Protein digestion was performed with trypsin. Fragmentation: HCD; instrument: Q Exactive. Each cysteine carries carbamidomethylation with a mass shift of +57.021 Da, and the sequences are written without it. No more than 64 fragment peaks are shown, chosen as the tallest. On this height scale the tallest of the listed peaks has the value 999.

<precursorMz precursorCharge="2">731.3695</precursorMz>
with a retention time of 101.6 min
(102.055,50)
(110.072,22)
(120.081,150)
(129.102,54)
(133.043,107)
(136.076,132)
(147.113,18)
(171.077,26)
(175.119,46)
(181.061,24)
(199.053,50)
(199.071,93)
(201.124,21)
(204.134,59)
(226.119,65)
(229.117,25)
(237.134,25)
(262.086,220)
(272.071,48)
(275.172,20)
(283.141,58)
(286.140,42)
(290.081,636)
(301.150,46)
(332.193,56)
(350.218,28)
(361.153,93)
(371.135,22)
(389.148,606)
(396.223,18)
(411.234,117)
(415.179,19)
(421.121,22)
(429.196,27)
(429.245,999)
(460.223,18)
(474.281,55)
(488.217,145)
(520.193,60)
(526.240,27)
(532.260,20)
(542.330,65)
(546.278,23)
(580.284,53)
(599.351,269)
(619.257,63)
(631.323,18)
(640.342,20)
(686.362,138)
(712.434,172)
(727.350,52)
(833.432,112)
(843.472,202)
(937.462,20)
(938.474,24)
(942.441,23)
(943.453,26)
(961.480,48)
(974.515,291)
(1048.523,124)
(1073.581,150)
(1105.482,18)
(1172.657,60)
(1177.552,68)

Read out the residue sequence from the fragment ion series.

In neutral form, the 2+ precursor at m/z 731.3695 has a mass of 1460.724 Da.

y ions: C-terminus first, starting mass water plus a proton (19.018):
y1 147.113: +128.095 = K
y2 204.134: +57.021 = G
y3 275.172: +71.038 = A
y4 332.193: +57.021 = G
y5 429.245: +97.052 = P
y6 542.330: +113.085 = L/I
y7 599.351: +57.021 = G
y8 712.434: +113.083 = L/I
y9 843.472: +131.038 = M
y10 974.515: +131.043 = M
y11 1073.581: +99.066 = V
y12 1172.657: +99.076 = V
The gap from the last y ion to the whole peptide (MH+) is 289.07, which corresponds to perhaps C(+57.02) + E (order unknown)

b fragments, read from the N-terminus, starting with one proton (1.007):
b2 290.081: +289.074 = perhaps C(+57.02) + E (order unknown)
b3 389.148: +99.067 = V
b4 488.217: +99.069 = V
b5 619.257: +131.040 = M

What the steps support is (289.074 Da)VVMMLGLPGAGK; they leave the rest open. L stands for leucine or isoleucine, which have the same mass.

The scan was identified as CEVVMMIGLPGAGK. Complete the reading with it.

C(cam)E weighs 289.073, for the gap of 289.074.
Peptide mass: 1460.719 Da (calculated).

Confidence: confident
Assigned peaks: {"y1": 147.11, "y2": 204.13, "y3": 275.17, "y4": 332.19, "y5": 429.25, "y6": 542.33, "y7": 599.35, "y8": 712.43, "y9": 843.47, "y10": 974.52, "y11": 1073.58, "y12": 1172.66, "b2": 290.08, "b3": 389.15, "b4": 488.22, "b5": 619.26, "y1-H2O": 129.10, "b2-H2O": 272.07, "b3-H2O": 371.14, "a1": 133.04, "a2": 262.09, "a3": 361.15, "a4": 460.22, "int. EV-CO": 201.12, "int. PGA": 226.12, "int. EV": 229.12, "int. PGAG": 283.14, "Imm-E": 102.06}